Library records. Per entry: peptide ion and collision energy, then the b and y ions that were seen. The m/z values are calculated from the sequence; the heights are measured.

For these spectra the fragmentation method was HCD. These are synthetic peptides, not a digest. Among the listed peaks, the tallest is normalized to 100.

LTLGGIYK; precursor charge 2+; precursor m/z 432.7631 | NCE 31
1) (147.113,8.3) "y1"
2) (215.139,30.4) "b2"
3) (310.176,45.2) "y2"
4) (325.697,2.6) "y6++"
5) (423.260,3.8) "y3"
6) (442.266,3.9) "b5"
7) (480.282,8.8) "y4"
8) (537.303,55.4) "y5"
9) (650.387,100.0) "y6"
10) (751.435,66.3) "y7"

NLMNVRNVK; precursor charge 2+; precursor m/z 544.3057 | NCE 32
1) (147.113,46.6) "y1"
2) (228.134,46.8) "b2"
3) (246.181,3.6) "y2"
4) (359.175,14.1) "b3"
5) (360.224,3.0) "y3"
6) (365.222,2.8) "y6++"
7) (421.719,2.4) "b7++"
8) (430.742,26.4) "y7++"
9) (473.218,3.2) "b4"
10) (487.284,30.9) "y8++"
11) (516.325,9.2) "y4"
12) (572.286,1.8) "b5"
13) (615.394,15.7) "y5"
14) (728.387,5.7) "b6"
15) (729.437,50.0) "y6"
16) (860.477,100.0) "y7"
17) (941.499,17.2) "b8"
18) (973.561,3.8) "y8"

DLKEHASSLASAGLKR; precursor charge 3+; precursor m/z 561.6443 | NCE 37
1) (175.119,100.0) "y1"
2) (229.118,13.0) "b2"
3) (237.163,8.9) "y4++"
4) (272.682,15.2) "y5++"
5) (303.214,8.4) "y2"
6) (312.161,15.0) "b5++"
7) (316.198,11.1) "y6++"
8) (347.680,5.4) "b6++"
9) (351.716,7.4) "y7++"
10) (357.213,4.5) "b3"
11) (391.196,10.7) "b7++"
12) (416.298,3.1) "y3"
13) (434.712,8.6) "b8++"
14) (473.319,40.4) "y4"
15) (486.256,7.4) "b4"
16) (544.357,33.7) "y5"
17) (599.339,8.2) "y12++"
18) (623.315,12.0) "b5"
19) (631.389,83.8) "y6"
20) (694.352,10.8) "b6"
21) (702.426,66.0) "y7"
22) (727.907,3.6) "y14++"
23) (781.384,5.6) "b7"
24) (815.510,7.6) "y8"
25) (868.416,8.1) "b8"
26) (902.542,10.9) "y9"
27) (989.574,11.7) "y10"
28) (1060.611,8.8) "y11"

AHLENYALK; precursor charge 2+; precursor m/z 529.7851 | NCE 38
1) (147.113,99.7) "y1"
2) (209.103,100.0) "b2"
3) (226.119,44.2) "b4++"
4) (260.197,23.5) "y2"
5) (283.140,11.8) "b5++"
6) (322.187,22.2) "b3"
7) (331.234,7.8) "y3"
8) (451.230,5.7) "b4"
9) (494.267,24.0) "y8++"
10) (565.273,15.2) "b5"
11) (728.336,27.7) "b6"
12) (737.383,20.7) "y6"
13) (799.373,10.4) "b7"
14) (850.467,29.8) "y7"

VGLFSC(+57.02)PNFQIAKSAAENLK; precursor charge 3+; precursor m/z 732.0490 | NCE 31
1) (147.113,9.1) "y1"
2) (157.097,6.2) "b2"
3) (260.197,3.7) "y2"
4) (270.181,18.5) "b3"
5) (374.240,3.4) "y3"
6) (503.282,2.2) "y4"
7) (717.391,4.1) "y13++"
8) (731.879,33.8) "b13++"
9) (732.389,100.0) "y7"
10) (765.917,54.6) "y14++"
11) (845.933,14.7) "y15++"
12) (846.432,17.7) "b16++"
13) (860.484,6.3) "y8"
14) (889.449,37.5) "y16++"
15) (910.954,3.0) "b17++"
16) (931.521,8.4) "y9"
17) (962.983,22.6) "y17++"
18) (1044.605,7.4) "y10"
19) (1048.036,5.1) "y19++"

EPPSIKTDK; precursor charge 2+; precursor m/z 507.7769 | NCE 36
1) (147.113,27.4) "y1"
2) (262.140,6.1) "y2"
3) (363.187,24.5) "y3"
4) (394.729,25.9) "y7++"
5) (491.282,34.0) "y4"
6) (691.398,34.8) "y6"
7) (788.451,100.0) "y7"

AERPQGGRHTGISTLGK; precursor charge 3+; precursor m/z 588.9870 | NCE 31
1) (147.113,61.7) "y1"
2) (201.087,4.6) "b2"
3) (204.134,87.1) "y2"
4) (317.218,14.9) "y3"
5) (357.188,13.6) "b3"
6) (426.725,22.0) "b8++"
7) (630.831,25.8) "b12++"
8) (674.347,21.8) "b13++"
9) (704.886,16.4) "y14++"
10) (724.871,76.5) "b14++"
11) (781.413,100.0) "b15++"
12) (809.924,96.3) "b16++"
13) (913.510,5.3) "y9"

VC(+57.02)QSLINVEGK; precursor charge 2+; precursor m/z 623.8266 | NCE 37
1) (147.113,20.8) "y1"
2) (204.134,88.4) "y2"
3) (260.106,93.1) "b2"
4) (330.190,3.2) "y6++"
5) (333.177,75.1) "y3"
6) (388.165,9.4) "b3"
7) (432.245,52.5) "y4"
8) (475.197,7.3) "b4"
9) (546.288,100.0) "y5"
10) (574.292,4.1) "y10++"
11) (588.281,3.3) "b5"
12) (659.372,68.7) "y6"
13) (772.456,36.1) "y7"
14) (815.408,2.4) "b7"
15) (859.488,71.7) "y8"
16) (987.547,18.6) "y9"
17) (1147.578,4.8) "y10"

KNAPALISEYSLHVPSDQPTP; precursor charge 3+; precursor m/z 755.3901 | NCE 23
1) (116.071,31.0) "y1"
2) (217.118,1.9) "y2"
3) (314.171,16.3) "y3"
4) (354.724,1.5) "b7++"
5) (398.240,1.3) "b8++"
6) (442.230,1.0) "y4"
7) (544.293,1.0) "b10++"
8) (587.809,1.0) "b11++"
9) (595.356,3.4) "b6"
10) (708.440,3.3) "b7"
11) (712.880,9.4) "b13++"
12) (741.341,2.7) "y7"
13) (762.414,20.7) "b14++"
14) (810.941,2.0) "b15++"
15) (854.457,3.4) "b16++"
16) (911.970,14.7) "b17++"
17) (924.515,2.1) "b9"
18) (975.994,100.0) "y18++"
19) (976.000,100.0) "b18++"
20) (1024.526,2.1) "b19++"
21) (1075.050,42.0) "b20++"
22) (1087.578,1.3) "b10"
23) (1523.822,1.7) "b14"

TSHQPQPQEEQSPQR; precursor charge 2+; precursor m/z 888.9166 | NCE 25
1) (326.146,24.3) "b3"
2) (400.230,10.6) "y3"
3) (454.204,96.3) "b4"
4) (487.262,3.5) "y4"
5) (615.321,3.4) "y5"
6) (679.316,16.8) "b6"
7) (726.347,8.4) "y12++"
8) (744.363,4.0) "y6"
9) (794.877,35.7) "y13++"
10) (838.393,3.5) "y14++"
11) (1098.517,30.9) "y9"
12) (1323.629,100.0) "y11"
13) (1451.687,5.1) "y12"